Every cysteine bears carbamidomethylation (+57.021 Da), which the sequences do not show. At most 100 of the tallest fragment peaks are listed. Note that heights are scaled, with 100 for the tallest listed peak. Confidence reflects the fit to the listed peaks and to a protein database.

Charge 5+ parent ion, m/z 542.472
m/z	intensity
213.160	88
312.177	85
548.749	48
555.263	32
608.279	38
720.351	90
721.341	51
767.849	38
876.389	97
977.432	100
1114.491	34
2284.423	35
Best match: IVFSDKELLETAFTHTSYANEHR
Confidence: fairly confident, 90%
Chemical formula: C121H182N32O39
Monoisotopic mass: 2707.3242 Da
Matched intensity: 76%
Bond coverage: 8 of 22
Protein: Ribonuclease 3 (rnc, Q8DT66)
Measured neutral mass: 2707.324 Da
Stretches of unproven order: I1-V2, F3-E10, T11-F13, S17-A19, N20-E21, H22-R23
Identified fragments: 213.160 b2, 312.177 y2, 548.749 y9-H2O++, 555.263 y4, 608.279 y10++, 767.849 y13++, 876.389 y7, 977.432 y8, 1114.491 y9

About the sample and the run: The sample analysed here came from Streptococcus mutans serotype C. Sample conditions: material: cytoplasmic membrane; medium: Terleckyj defined medium; genotype: sfp deletion. Digestion was done with trypsin. The instrument was Q Exactive HF.